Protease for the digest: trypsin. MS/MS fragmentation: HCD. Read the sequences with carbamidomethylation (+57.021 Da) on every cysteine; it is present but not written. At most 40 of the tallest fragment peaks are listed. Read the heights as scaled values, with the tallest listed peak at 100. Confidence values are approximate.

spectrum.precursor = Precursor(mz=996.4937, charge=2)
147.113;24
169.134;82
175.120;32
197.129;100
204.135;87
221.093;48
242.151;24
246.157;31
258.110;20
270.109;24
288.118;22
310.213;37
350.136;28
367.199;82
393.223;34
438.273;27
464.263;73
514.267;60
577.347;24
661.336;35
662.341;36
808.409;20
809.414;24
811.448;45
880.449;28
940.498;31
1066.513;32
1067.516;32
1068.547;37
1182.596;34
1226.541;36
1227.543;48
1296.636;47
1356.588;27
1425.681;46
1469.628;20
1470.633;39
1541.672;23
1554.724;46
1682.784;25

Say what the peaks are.
175.120 [y1 +R] | 246.157 [y2 +A] | 393.223 [y3 +F] | 464.263 [y4 +A] | 577.347 [y5 +I] | 811.448 [y7 +SF] | 940.498 [y8 +E] | 1068.547 [y9 +Q] | 1182.596 [y10 +N] | 1296.636 [y11 +N] | 1425.681 [y12 +E] | 1554.724 [y13 +E] | 1682.784 [y14 +Q] | 197.129 [b2 +PV] | 310.213 [b3 +L] | 438.273 [b4 +Q] | 169.134 [a2] | 242.151 [int. LQ] | 258.110 [int. QE]

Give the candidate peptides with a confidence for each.
PVLQEENNQESFIAFAR
Posterior probability: 0.99
Other contenders: nothing close

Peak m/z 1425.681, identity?
m/z 1425.681 is assigned as y12, that is, the last 12 residues (ENNQESFIAFAR), charge 1+.

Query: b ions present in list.
b2, b3 and b4.